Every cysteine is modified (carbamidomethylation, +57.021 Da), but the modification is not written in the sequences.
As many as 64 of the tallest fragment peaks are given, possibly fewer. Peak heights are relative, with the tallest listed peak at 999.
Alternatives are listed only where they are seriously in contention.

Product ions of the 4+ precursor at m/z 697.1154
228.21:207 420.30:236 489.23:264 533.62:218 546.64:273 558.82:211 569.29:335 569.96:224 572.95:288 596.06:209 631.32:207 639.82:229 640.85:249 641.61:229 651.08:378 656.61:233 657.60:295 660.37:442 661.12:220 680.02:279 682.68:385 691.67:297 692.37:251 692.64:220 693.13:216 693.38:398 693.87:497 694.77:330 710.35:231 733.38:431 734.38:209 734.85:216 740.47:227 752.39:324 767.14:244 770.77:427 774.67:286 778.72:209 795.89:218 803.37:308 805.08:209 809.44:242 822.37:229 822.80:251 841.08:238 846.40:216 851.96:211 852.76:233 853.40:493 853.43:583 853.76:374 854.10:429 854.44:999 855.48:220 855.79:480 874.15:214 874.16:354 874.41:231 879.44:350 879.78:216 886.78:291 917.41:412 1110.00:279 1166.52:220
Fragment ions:
- y4, 489.23
- y12(2+), 734.85
- y13(2+), 803.37
- y14(2+), 852.76
- y14(3+), 569.29
- y15(2+), 917.41
- y17(3+), 682.68
- y19(2+), 1110.00
- y20(2+), 1166.52
- y22(3+), 853.76
- y23(3+), 886.78
- b2, 228.21
- b7, 740.47
- b8(2+), 420.30
- b14(2+), 752.39
- b23(3+), 874.16
Matches:
#1 KVKVLGDVIEVHGKHEERQDEHGF, probability 0.99
Formula: C122H193N37O38; Calculated monoisotopic mass: 2784.4307 Da; Precursor error: +0.6 ppm; Explained intensity: 24%; Protein match: Alpha-crystallin B chain (CRYAB, P02511); Residues: 90-113; Organism: Homo sapiens

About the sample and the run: Source organism: Homo sapiens. Sample conditions: material: neural retina; clinical group: healthy (no visual impairment). enzyme=chymotrypsin. Acquisition instrument: timsTOF Pro 2. Low-resolution MS/MS; allow 0.5 m/z on fragment masses.